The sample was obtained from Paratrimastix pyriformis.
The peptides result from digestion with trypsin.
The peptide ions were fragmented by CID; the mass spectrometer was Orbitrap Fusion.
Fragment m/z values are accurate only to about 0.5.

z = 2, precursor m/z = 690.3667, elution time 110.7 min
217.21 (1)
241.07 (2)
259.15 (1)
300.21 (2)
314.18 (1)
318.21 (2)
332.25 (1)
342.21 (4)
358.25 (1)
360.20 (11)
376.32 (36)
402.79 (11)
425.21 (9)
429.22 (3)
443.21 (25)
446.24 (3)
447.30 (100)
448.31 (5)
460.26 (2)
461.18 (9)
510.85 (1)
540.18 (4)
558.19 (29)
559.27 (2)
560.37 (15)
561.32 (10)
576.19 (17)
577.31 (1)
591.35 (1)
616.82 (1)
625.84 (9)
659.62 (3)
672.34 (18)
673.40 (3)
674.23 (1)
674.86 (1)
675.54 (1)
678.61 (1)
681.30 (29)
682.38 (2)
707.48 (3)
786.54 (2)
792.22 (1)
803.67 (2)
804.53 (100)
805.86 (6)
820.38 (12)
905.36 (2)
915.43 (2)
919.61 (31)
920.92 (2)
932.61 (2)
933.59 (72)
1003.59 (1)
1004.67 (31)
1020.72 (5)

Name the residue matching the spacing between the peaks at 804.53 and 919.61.
They sit 115.08 apart, and that matches aspartate (D) (residue mass 115.03).

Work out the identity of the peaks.
342.21 (b3-H2O+), 360.20 (b3+), 376.32 (y1+), 402.79 (y5++), 429.22 (y2-H2O+), 443.21 (b4-H2O+), 447.30 (y2+), 448.31 (y2+ isotope), 461.18 (b4+), 558.19 (b5-H2O+), 559.27 (b5-H2O+ isotope), 560.37 (y3+), 576.19 (b5+), 577.31 (b5+ isotope), 625.84 (y9++), 681.30 (precursor-H2O++), 707.48 (y4+), 804.53 (y5+), 820.38 (b7+), 905.36 (a8+), 919.61 (y6+), 933.59 (b8+), 1004.67 (b9+), 1020.72 (y7+)

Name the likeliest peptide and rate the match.
(ac)-SETTDPFIAK(tmt)
Estimated probability: 0.99

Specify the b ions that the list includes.
b3, b4, b5, b7, b8 and b9.

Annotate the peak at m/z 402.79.
Identity of m/z 402.79: y5++ - the last 5 residues (PFIAK), charge 2+.